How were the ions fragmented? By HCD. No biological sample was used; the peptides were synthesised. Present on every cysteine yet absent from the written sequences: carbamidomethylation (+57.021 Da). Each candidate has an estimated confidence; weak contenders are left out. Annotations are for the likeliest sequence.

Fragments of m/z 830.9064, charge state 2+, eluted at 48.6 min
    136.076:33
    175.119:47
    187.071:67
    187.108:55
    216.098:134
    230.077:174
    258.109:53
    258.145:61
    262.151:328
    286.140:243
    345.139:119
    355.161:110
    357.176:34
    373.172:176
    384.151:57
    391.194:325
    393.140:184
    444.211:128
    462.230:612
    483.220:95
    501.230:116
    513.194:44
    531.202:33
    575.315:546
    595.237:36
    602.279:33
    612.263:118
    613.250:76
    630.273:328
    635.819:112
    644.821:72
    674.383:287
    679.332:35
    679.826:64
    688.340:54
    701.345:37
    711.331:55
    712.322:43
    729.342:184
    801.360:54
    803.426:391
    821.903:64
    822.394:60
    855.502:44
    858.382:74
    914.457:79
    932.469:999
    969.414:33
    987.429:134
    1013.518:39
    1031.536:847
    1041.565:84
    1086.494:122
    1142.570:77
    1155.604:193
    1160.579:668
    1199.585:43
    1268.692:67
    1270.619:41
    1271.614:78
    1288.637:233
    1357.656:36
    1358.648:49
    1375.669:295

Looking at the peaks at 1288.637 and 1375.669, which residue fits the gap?
The step is 87.032; serine (S) has residue mass 87.032 and matches it.

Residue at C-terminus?
Arginine [R].

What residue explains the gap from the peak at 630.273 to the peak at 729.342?
It works out to 99.069, which fits valine (V) (residue mass 99.068).

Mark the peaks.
{"y1": 175.119, "y2": 262.151, "y3": 391.194, "y4": 462.230, "y5": 575.315, "y6": 674.383, "y7": 803.426, "y8": 932.469, "y9": 1031.536, "y10": 1160.579, "y11": 1288.637, "y11^2": 644.821, "y12": 1375.669, "y12^2": 688.340, "b2": 187.071, "b3": 286.140, "b4": 373.172, "b5": 501.230, "b6": 630.273, "b7": 729.342, "b8": 858.382, "b9": 987.429, "b10": 1086.494, "b11": 1199.585, "b12": 1270.619, "y8-H2O": 914.457, "y9-H2O": 1013.518, "y10-H2O": 1142.570, "y11-NH3": 1271.614, "y11-H2O^2": 635.819, "y12-H2O": 1357.656, "y12-NH3": 1358.648, "y12-H2O^2": 679.332, "y12-NH3^2": 679.826, "b4-H2O": 355.161, "b5-H2O": 483.220, "b6-H2O": 612.263, "b6-NH3": 613.250, "b7-H2O": 711.331, "b9-H2O": 969.414, "a3": 258.145, "a6": 602.279, "a7": 701.345, "precursor-H2O^2": 821.903, "precursor-NH3^2": 822.394, "VS internal": 187.108, "SQ internal": 216.098, "QE internal": 258.109, "SQE internal": 345.139, "QEV internal": 357.176, "VSQE internal": 444.211}

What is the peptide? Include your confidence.
ADVSQEVEEVLAESR (very high)

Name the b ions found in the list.
b2, b3, b4, b5, b6, b7, b8, b9, b10, b11 and b12.

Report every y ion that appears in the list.
y1, y2, y3, y4, y5, y6, y7, y8, y9, y10, y11 and y12.